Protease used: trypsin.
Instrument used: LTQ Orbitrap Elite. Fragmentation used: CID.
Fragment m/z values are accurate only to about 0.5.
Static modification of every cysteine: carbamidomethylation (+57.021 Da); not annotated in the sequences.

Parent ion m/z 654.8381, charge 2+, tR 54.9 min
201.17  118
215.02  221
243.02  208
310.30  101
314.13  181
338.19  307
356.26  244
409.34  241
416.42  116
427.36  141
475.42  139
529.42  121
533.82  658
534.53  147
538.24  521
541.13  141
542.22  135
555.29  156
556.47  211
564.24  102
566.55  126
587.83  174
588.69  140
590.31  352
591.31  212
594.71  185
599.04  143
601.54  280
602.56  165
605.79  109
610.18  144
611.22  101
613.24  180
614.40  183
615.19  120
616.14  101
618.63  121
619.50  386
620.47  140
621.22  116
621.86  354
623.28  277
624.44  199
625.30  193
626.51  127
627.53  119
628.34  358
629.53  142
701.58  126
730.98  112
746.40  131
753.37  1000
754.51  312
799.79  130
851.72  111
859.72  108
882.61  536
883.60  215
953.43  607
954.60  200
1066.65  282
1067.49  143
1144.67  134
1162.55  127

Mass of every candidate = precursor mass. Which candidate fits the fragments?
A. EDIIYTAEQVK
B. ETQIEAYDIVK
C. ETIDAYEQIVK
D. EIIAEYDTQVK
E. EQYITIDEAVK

D, EIIAEYDTQVK. b and y ions matched in the spectrum: 3 for A, 4 for B, 3 for C, 12 for D and 4 for E.

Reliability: good, 95%
Annotation: 215.02 is a2; 243.02 is b2; 338.19 is b3-18; 356.26 is b3; 409.34 is b4-18; 427.36 is b4; 475.42 is y4; 533.82 is y9(2+); 538.24 is b5-18; 556.47 is b5; 590.31 is y5; 753.37 is y6; 754.51 is y6 isotope; 882.61 is y7; 883.60 is y7 isotope; 953.43 is y8; 954.60 is y8 isotope; 1066.65 is y9; 1067.49 is y9 isotope; 1144.67 is b10-18; 1162.55 is b10